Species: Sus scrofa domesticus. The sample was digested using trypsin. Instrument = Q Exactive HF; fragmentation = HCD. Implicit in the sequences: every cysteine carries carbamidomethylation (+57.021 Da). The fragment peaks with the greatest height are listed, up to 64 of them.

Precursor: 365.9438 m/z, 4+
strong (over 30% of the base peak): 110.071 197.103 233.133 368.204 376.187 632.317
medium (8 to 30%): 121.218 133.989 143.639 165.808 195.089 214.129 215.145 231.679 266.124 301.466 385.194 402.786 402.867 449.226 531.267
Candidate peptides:
1) GRPGPVAGHTQMPR [99%]
Modifications: none
Elemental formula: C61H101N23O17S
Precursor mass error: -0.4 ppm
Bond coverage: 7 of 13
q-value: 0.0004
Measured neutral mass: 1459.746 Da
Ions assigned: 368.20 (b4), 632.32 (y5), 233.13 (b5(2+)), 110.07 (imm H), 376.19 (y6-18(2+)), 197.10 (b2-17), 449.23 (y8(2+)), 266.12 (int. AGH), 385.19 (y6(2+)), 531.27 (y4), 195.09 (int. GH), 214.13 (b2)